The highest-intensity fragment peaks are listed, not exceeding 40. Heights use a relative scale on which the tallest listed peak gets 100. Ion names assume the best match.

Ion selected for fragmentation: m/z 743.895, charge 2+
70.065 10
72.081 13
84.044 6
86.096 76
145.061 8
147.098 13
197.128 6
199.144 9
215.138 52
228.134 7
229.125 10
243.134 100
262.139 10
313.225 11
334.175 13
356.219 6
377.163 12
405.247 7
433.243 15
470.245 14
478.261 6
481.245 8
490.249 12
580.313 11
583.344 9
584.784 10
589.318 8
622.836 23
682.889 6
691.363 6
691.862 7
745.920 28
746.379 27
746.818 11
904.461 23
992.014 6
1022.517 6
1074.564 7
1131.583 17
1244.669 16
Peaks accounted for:
262.139	y2
377.163	y3
490.249	y4
589.318	y5
904.461	y8
1074.564	y10
1131.583	y11
1244.669	y12
622.836	y12++
243.134	b2
356.219	b3
583.344	b6
215.138	a2
228.134	LGG internal
72.081	Imm-V
84.044	Imm-E-H2O
86.096	Imm-L/I
Top candidate: LELGGISDLVIDDK, 90%
Mods: none | Chemical formula: C65H111N15O24 | Calculated mass: 1485.7926 Da | Intensity explained: 62% | Backbone bonds with an ion: 8 of 13 | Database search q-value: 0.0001 | Order not fixed by the main ion series: L1-E2, G5-I6, S7-L9, D13-K14

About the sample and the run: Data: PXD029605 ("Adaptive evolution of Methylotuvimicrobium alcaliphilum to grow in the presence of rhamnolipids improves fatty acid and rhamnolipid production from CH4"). Sample from Methylotuvimicrobium alcaliphilum 20Z. Sample conditions: material: cells; medium: Pi medium with methane. Enzymatic digestion was performed using trypsin. These spectra were measured on 6550 iFunnel Q-TOF LC/MS.